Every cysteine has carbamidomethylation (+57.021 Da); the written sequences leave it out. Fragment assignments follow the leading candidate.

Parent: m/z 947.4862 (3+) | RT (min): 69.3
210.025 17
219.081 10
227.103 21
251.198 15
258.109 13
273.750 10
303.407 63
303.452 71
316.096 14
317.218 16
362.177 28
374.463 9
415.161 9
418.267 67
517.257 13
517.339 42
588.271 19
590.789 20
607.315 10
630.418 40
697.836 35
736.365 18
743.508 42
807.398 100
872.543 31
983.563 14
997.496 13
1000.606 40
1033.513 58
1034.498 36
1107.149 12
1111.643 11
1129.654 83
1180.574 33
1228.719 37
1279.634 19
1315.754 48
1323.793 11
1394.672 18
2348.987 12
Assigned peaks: 317.218 is y3, 418.267 is y4, 517.339 is y5, 630.418 is y6, 743.508 is y7, 872.543 is y8, 1000.606 is y9, 1129.654 is y10, 1228.719 is y11, 1315.754 is y12, 607.315 is b6, 736.365 is b7, 807.398 is b8, 1033.513 is b10, 517.257 is b10^2, 1180.574 is b11, 590.789 is b11^2, 1279.634 is b12, 1394.672 is b13, 697.836 is b13^2, 983.563 is y9-NH3, 1111.643 is y10-H2O, 219.081 is internal MS, 227.103 is internal PE, 258.109 is internal EQ, 588.271 is internal PEFVD
Candidate peptides:
  TSPIHAEAPEFVDMSVEQEILVTGIK | 99%
Chemical formula: C126H202N30O42S; Calculated mass: 2839.4314 Da; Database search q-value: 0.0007; Observed mass: 2839.437 Da

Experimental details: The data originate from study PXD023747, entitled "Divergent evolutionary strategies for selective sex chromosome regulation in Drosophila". Sample organism: Drosophila virilis. The study asks how the dosage compensation complex selects X-chromosome binding sites in Drosophila virilis compared with D. melanogaster. FLAG-tagged virilis MSL2 was affinity-purified and its interacting proteins identified by label-free mass spectrometry against FLAG-only control pull-downs, with 4 biological replicates each. Sample details: treatment: FLAG pull-down of MSL2vir-FLAG; extract: anti-FLAG affinity purification, on-bead tryptic digest. For digestion, trypsin was used. Setup: Q Exactive HF, HCD.